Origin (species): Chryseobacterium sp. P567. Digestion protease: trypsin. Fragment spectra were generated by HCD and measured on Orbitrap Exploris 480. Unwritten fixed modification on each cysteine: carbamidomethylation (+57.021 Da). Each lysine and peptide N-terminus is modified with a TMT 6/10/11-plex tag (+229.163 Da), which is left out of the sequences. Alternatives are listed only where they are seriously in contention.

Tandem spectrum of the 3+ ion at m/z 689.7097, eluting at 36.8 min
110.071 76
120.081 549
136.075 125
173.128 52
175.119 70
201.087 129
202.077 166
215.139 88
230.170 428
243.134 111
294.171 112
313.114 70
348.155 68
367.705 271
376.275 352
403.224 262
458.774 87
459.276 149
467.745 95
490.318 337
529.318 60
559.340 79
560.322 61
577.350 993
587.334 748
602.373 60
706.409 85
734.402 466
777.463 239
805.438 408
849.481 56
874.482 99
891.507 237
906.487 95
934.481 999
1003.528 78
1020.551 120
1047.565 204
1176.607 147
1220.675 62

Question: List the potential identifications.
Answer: TGAQFAELENSLSNK
Probability: 0.99

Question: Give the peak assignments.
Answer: 120.08 = imm(F), 201.09 = int(AE), 215.14 = int(EL-CO), 230.17 = tag ion, 243.13 = int(EL), 348.16 = int(FAE), 376.28 = y1, 459.28 = b3, 490.32 = y2, 559.34 = y3-H2O, 560.32 = y3-NH3, 577.35 = y3, 587.33 = b4, 706.41 = a5, 734.40 = b5, 777.46 = y5, 805.44 = b6, 874.48 = y6-NH3, 891.51 = y6, 906.49 = a7, 934.48 = b7, 1003.53 = y7-NH3, 1020.55 = y7, 1047.57 = b8, 1176.61 = b9